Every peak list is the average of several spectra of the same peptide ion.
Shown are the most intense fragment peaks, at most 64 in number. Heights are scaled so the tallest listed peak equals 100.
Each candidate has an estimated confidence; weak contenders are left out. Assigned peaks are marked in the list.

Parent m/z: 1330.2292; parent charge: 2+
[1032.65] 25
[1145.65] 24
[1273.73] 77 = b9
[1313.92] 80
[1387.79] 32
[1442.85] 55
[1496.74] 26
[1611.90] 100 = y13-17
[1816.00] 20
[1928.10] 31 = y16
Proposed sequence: (itraq8)-VNLTNANLEGATVTGNTSFK(itraq8) - 0.60

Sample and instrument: Sample species: Arabidopsis thaliana. Which fragmentation method? CID. Fragment tolerance: 0.5 m/z.